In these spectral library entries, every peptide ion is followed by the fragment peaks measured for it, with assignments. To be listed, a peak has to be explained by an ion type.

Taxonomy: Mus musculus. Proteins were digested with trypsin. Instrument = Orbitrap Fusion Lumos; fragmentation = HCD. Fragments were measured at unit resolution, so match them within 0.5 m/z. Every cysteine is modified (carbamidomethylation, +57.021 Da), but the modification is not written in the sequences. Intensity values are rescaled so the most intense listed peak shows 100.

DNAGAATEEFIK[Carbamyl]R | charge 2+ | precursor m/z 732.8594
[157.1, 32] = y1-H2O; [175.2, 37] = y1; [230.4, 94] = b2; [301.2, 28] = b3; [341.3, 27] = b4-NH3; [346.3, 23] = y2
[358.3, 31] = b4; [412.4, 29] = b5-NH3; [429.3, 36] = b5; [459.2, 30] = y3; [483.3, 26] = b6-NH3 or y7^2+; [606.4, 34] = y4
[618.5, 22] = y11^2+; [702.4, 23] = a8; [724.0, 100] = p-H2O^2+; [735.4, 33] = y5
Estimated probability: 0.90